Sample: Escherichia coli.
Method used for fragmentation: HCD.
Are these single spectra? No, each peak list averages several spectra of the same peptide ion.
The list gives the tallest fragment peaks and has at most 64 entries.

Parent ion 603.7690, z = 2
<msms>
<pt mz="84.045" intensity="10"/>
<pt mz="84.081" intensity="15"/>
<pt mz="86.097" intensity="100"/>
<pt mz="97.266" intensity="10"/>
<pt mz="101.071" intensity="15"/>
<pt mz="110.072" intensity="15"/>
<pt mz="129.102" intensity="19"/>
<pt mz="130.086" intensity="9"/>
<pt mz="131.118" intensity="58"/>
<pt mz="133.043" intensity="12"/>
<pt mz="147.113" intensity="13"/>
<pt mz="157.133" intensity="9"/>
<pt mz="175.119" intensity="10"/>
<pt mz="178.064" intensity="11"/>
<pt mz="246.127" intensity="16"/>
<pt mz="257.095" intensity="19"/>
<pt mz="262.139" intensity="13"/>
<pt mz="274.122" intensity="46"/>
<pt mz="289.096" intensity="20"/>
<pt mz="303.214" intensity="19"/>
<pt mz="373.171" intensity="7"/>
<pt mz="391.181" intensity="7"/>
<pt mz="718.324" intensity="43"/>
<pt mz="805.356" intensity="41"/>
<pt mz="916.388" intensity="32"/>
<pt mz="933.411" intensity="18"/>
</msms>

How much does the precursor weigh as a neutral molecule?
Neutral mass: 1205.523 Da; formula: (m/z − 1.00728) × 2.

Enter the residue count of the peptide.
The peptide has 10 residues.

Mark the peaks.
147.113 y1+ +K, 262.139 y2+ +D, 391.181 y3+ +E, 718.324 y6+ +PTE, 805.356 y7+ +S, 933.411 y8+ +Q, 274.122 b2+ +IC[Carbamidomethyl], 129.102 y1-H2O+, 130.086 y1-NH3+, 373.171 y3-H2O+, 916.388 y8-NH3+, 246.127 a2+, 289.096 internal C[Carbamidomethyl]Q, 84.045 imm. E-H2O, 84.081 imm. K-NH3, 86.097 imm. L/I, 101.071 imm. Q, 133.043 imm. C(cam)

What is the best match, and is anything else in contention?
* IC[Carbamidomethyl]QSPTEEDK, 99%

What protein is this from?
Uncharacterized protein YcgB (ycgB, P29013), residues 348 to 357.